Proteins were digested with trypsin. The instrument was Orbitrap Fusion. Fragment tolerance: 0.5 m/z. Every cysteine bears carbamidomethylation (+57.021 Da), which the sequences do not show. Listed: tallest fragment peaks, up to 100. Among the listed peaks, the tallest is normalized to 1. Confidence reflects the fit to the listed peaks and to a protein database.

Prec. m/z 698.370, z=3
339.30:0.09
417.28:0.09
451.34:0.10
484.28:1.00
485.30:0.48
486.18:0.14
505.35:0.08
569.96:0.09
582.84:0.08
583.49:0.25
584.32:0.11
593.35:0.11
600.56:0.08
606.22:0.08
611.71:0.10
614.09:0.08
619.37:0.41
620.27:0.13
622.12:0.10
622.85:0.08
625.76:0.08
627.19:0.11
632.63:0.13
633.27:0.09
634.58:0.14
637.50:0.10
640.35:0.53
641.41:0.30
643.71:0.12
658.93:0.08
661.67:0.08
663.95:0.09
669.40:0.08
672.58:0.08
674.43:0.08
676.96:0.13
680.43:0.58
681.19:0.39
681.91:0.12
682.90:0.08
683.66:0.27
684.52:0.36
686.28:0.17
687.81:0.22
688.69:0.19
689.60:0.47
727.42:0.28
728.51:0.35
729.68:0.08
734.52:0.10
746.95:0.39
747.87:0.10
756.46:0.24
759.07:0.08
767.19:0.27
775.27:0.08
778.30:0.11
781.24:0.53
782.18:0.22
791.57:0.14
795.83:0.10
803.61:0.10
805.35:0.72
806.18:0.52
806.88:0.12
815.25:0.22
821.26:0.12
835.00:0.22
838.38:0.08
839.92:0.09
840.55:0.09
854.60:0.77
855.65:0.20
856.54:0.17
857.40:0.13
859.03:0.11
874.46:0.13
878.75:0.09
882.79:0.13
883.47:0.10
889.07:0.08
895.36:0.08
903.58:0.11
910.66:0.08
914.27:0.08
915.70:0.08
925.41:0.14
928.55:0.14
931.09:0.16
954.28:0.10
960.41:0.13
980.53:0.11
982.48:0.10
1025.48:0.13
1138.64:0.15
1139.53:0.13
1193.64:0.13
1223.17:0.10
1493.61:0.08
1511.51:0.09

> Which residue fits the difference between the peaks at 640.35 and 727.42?
The gap amounts to 87.07; the matching residue is serine (S) at residue mass 87.03.

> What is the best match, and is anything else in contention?
TMAISDYATALVESGVPVIR
Match confidence: confident
Also possible: none found

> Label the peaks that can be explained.
484.28: y4; 805.35: b16++; 640.35: y6; 619.37: b12++ or b6; 746.95: b15-H2O++; 727.42: y7; 583.49: y5; 931.09: y18++; 1138.64: b11; 1025.48: b10; 584.32: y5 M+1; 903.58: b18++; 954.28: b9; 569.96: b11++; 417.28: b4; 895.36: y17++; 838.38: y8-H2O